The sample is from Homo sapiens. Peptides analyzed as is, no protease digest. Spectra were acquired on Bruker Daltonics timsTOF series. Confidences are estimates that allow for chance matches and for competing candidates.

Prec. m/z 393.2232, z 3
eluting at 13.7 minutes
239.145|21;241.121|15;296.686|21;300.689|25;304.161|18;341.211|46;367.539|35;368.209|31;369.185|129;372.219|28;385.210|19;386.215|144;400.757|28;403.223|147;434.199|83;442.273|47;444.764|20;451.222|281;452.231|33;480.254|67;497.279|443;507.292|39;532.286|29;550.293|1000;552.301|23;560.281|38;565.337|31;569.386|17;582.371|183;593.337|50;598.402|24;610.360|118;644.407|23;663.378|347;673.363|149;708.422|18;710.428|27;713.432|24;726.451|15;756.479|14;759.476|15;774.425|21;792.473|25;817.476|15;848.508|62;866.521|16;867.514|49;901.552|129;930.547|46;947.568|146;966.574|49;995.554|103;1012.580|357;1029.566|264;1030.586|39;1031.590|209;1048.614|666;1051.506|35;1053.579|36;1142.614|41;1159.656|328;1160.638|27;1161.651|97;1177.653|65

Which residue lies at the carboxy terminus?
F, phenylalanine.

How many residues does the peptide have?
The peptide has 9 residues.

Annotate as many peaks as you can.
369.19 = b(3)-H2O, 385.21 = internal VRE, 434.20 = y(3)-NH3, 442.27 = b(7)++, 451.22 = y(3), 452.23 = y(3) iso1, 497.28 = b(4)-H2O, 532.29 = y(4)-H2O, 550.29 = y(4), 610.36 = b(5)-H2O, 663.38 = y(5), 930.55 = y(7)-NH3, 947.57 = y(7), 995.55 = b(8)-NH3, 1012.58 = b(8), 1031.59 = y(8)-NH3, 1048.61 = y(8), 1177.65 = precursor

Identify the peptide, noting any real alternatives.
ETRKIVREF, 99%

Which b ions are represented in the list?
b7 and b8.

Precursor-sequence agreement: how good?
The calculated m/z comes out at 393.2278, for an error of -11.6 ppm.